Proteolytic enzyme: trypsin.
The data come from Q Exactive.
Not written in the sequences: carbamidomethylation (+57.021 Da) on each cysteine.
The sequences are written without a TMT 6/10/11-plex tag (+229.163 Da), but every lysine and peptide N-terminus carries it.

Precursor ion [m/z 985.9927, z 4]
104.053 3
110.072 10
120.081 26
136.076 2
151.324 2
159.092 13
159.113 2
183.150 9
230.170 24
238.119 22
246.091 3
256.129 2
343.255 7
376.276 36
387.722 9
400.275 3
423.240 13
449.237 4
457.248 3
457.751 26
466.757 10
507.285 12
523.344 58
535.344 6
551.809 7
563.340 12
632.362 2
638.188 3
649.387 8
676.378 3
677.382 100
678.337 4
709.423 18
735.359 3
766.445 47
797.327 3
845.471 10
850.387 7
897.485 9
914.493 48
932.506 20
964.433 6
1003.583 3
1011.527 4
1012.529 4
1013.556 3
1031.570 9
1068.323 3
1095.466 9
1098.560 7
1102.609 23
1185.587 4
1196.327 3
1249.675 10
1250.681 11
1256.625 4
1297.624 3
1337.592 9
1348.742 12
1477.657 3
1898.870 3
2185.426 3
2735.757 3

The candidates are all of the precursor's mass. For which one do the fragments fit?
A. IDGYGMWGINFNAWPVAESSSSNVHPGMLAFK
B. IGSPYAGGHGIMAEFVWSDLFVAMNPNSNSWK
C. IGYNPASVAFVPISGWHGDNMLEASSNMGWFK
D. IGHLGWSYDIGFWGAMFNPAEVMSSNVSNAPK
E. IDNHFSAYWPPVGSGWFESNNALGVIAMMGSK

IGYNPASVAFVPISGWHGDNMLEASSNMGWFK, labeled C.

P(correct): 0.99
Fragment assignments: 376.28 is y1, 523.34 is y2, 709.42 is y3, 766.45 is y4, 897.49 is y5, 1011.53 is y6, 1098.56 is y7, 1185.59 is y8, 1256.63 is y9, 343.26 is b1, 400.28 is b2, 563.34 is b3, 677.38 is b4, 845.47 is b6, 932.51 is b7, 1031.57 is b8, 1102.61 is b9, 1249.68 is b10, 1348.74 is b11, 1898.87 is y15-NH3, 914.49 is b7-H2O, 535.34 is a3, 649.39 is a4, 1003.58 is a8, 238.12 is PAS-H2O internal, 246.09 is NM internal, 256.13 is PAS internal, 678.34 is PISGWH internal, 104.05 is imm(M), 110.07 is imm(H), 120.08 is imm(F), 136.08 is imm(Y), 159.09 is imm(W), 230.17 is intact tag, 1012.53 is y6 iso1, 1250.68 is b10 iso1